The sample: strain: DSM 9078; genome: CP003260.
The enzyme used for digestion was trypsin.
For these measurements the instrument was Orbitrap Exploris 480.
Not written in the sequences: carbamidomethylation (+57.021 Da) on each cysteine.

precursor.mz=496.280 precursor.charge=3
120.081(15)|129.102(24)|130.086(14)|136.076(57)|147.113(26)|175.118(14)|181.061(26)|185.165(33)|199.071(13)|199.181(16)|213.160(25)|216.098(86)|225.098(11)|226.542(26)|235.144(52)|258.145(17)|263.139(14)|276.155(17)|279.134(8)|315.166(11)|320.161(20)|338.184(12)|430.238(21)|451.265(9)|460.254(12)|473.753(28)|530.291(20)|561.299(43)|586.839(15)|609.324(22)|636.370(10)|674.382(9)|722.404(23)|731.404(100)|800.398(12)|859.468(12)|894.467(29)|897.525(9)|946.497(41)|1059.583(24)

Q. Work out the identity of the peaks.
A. 147.113 y1 +K, 276.155 y2 +E, 609.324 y5 +YAV, 722.404 y6 +L, 859.468 y7 +H, 430.238 y7^2+, 946.497 y8 +S, 473.753 y8^2+, 1059.583 y9 +I, 530.291 y9^2+, 586.839 y10^2+ +I, 636.370 y11^2+ +V, 216.098 b2 +SQ, 315.166 b3 +V, 129.102 y1-H2O, 130.086 y1-NH3, 258.145 y2-H2O, 199.071 b2-NH3, 185.165 int. VI-CO, 213.160 int. VI, 225.098 int. SH, 338.184 int. ISH, 451.265 int. IISH, 136.076 immonium Y

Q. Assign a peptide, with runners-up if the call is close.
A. SQVIISHLYAVEK [confident]
Likely also present: VYGITGLDR (2+), giving 175.118 y1, 263.139 b2, 320.161 b3, 460.254 y4, 561.299 y5, 674.382 y6, 731.404 y7, 894.467 y8